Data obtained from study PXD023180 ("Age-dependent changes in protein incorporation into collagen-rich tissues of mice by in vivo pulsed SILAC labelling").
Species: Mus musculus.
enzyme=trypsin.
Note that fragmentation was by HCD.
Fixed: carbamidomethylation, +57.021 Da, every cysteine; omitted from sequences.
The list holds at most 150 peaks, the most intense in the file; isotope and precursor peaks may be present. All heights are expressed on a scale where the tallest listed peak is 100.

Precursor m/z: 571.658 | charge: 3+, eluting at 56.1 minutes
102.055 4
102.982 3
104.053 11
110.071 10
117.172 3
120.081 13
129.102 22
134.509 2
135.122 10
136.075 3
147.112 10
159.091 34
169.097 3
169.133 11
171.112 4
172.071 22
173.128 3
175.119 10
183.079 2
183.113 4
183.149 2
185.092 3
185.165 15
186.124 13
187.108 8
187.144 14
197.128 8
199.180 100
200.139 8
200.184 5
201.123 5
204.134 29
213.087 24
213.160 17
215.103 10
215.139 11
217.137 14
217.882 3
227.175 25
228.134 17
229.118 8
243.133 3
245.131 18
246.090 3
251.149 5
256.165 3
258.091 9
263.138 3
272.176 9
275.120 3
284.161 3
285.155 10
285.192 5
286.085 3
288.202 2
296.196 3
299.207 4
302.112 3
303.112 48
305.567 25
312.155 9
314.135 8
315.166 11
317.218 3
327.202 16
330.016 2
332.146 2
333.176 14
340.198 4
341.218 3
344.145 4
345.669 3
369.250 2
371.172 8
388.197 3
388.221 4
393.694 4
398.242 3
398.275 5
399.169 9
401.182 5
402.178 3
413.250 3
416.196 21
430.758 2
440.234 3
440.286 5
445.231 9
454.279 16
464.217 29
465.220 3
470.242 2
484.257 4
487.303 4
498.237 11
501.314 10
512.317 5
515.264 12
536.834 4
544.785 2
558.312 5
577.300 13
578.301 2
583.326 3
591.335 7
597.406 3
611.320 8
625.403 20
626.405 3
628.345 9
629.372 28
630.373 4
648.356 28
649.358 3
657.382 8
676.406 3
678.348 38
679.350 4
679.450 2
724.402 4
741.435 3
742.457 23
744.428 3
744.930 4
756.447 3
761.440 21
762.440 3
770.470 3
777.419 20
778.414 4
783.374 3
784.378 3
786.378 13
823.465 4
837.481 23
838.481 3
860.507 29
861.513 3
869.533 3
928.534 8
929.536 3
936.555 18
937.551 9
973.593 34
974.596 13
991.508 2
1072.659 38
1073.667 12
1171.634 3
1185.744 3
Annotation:
E immonium 102.055
M immonium 104.053
y1-H2O 129.102
y1 147.112
b2-NH3 169.097
b2 186.124
y2-NH3 187.108
y2 204.134
IGG internal 228.134
b3 285.192
PDV internal 312.155
y3-H2O 315.166
VIGG internal 327.202
y3 333.176
IGGL internal 341.218
b4 398.275
y4 464.217
y4 isotope 465.220
b6 512.317
y10^2 544.785
y5 577.300
y5 isotope 578.301
a7 597.406
b7 625.403
b7 isotope 626.405
y6 678.348
y6 isotope 679.350
y7 777.419
b9 837.481
b9 isotope 838.481
b10 936.555
b10 isotope 937.551
y9 991.508
Matches: {"GKVIGGLPDVVTIMEGK": "99%"}
Calculated mass: 1711.9542 Da
Matched intensity: 26%
Taxon: Mus musculus
Precursor neutral mass: 1711.952 Da
Residues the ladder does not order: G1-K2
Further peaks fit a co-eluting peptide: LLGNMIVIVLGHHLGK, charge 3, m/z 572.01; its peaks: b2 227.175, y3 317.218, b4 398.242, y4 454.279, y5 591.335, y6 648.356, b7 741.435, y7 761.440, y8 860.507, y9 973.593, y10 1072.659, y11 1185.744